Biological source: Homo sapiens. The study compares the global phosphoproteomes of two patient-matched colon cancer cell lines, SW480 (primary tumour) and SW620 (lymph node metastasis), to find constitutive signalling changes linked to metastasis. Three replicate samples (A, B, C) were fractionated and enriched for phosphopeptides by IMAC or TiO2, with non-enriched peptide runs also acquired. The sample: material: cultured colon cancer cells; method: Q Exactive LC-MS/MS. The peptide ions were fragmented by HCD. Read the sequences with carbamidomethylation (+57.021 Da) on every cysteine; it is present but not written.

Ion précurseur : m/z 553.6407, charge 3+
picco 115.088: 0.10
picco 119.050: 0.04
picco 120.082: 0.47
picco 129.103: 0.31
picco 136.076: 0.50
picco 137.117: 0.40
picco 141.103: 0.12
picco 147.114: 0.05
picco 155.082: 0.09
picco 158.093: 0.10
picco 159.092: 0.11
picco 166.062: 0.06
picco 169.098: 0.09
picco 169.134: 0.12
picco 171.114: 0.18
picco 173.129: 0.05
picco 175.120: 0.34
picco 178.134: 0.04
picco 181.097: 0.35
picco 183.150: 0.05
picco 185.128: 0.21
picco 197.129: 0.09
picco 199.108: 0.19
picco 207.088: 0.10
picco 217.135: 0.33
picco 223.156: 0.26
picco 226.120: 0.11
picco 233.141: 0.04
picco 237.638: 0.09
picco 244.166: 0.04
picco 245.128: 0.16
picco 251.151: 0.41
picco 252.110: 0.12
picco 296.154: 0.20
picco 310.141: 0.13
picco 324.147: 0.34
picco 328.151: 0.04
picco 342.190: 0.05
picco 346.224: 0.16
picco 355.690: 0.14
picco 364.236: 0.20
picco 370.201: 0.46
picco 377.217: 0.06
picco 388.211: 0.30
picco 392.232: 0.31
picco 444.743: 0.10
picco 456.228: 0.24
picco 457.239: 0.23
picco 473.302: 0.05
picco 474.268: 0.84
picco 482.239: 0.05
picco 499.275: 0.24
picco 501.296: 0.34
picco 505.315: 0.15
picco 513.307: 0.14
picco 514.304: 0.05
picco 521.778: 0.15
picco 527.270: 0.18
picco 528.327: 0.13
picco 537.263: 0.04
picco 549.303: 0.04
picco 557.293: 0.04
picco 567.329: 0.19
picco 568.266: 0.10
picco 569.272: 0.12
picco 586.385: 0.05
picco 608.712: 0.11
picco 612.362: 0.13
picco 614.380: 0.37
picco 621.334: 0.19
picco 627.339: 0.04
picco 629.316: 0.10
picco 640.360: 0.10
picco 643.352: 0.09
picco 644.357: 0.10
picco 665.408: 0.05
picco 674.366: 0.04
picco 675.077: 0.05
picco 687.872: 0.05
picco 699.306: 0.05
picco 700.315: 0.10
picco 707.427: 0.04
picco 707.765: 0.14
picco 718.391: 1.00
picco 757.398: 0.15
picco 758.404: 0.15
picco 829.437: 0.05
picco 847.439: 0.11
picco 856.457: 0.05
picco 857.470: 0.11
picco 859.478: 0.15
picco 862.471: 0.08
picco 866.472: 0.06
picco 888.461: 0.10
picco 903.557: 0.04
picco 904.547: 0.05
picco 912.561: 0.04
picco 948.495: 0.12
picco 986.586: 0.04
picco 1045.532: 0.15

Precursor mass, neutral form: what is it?
1657.900 Da, obtained as 3 × (m/z − 1.00728).

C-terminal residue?
That is arginine (R).

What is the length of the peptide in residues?
14 residues long.

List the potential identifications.
HLHIIPTEPFPTTR
Confidence: confident, 99%
Alternatives: none in contention

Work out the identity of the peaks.
immonium F: 120.082
y1-NH3: 158.093
y1: 175.120
a2: 223.156
b2-H2O: 233.141
y4++: 237.638
b2: 251.151
internal PTE-H2O: 310.141
internal PTE: 328.151
internal LHI: 364.236
b3-H2O: 370.201
y3: 377.217
b3: 388.211
y4-NH3: 457.239
a4: 473.302
y4: 474.268
b4: 501.296
a5: 586.385
b5: 614.380
y5: 621.334
y6: 718.391
y7: 847.439
y9: 1045.532

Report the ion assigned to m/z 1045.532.
The annotation at m/z 1045.532 is y9, which stands for the last 9 residues (PTEPFPTTR), charge 1+.

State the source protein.
RNA helicase aquarius (AQR, O60306), residues 1329 to 1342.

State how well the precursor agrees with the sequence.
Using the theoretical m/z of 553.6386, one obtains an error of +3.8 ppm.